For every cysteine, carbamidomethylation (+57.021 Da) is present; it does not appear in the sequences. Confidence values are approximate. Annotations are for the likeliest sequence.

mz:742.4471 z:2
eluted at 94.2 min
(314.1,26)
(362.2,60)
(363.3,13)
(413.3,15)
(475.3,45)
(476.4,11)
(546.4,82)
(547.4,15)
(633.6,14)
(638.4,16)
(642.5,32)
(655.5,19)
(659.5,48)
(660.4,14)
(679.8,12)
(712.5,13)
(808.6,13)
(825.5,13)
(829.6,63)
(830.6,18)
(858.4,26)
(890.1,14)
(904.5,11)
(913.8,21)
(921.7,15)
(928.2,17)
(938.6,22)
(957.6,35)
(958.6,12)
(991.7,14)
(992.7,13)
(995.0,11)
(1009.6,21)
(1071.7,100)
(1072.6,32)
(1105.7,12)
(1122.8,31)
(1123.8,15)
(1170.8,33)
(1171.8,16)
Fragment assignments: 1071.7 = y10, 546.4 = y5, 829.6 = y8, 362.2 = y3, 659.5 = y6, 475.3 = y4, 957.6 = y9, 1170.8 = y11, 1072.6 = y10 13C, 642.5 = y12²⁺, 1122.8 = b11, 314.1 = b3, 938.6 = b9, 1009.6 = b10, 655.5 = b6, 830.6 = y8 13C, 638.4 = b6-NH3, 1171.8 = y11 13C, 1123.8 = b11 13C, 921.7 = b9-NH3, 413.3 = b4, 547.4 = y5 13C, 991.7 = b10-H2O, 660.4 = y6 13C, 363.3 = y3 13C, 825.5 = b8, 712.5 = y7-H2O, 808.6 = b8-NH3, 958.6 = y9 13C, 1105.7 = b11-NH3, 476.4 = y4 13C
Candidate: SLLVNQVALALSQK (almost certain, 99%)
Modifications: none | Elemental formula: C66H118N18O20 | Theoretical neutral mass: 1482.8770 Da | Intensity explained: 86% | Cleavages seen: 9 of 13 | Neutral mass: 1482.880 Da | Termini: one end was not made by the enzyme

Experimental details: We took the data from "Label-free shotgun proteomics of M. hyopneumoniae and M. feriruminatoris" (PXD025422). The study covers Mesomycoplasma hyopneumoniae 232 and Mycoplasma feriruminatoris. Proteins were subjected to digestion with trypsin. Run on LTQ Orbitrap Velos, fragmented with CID. Fragment masses are of low resolution, good to about 0.5 m/z.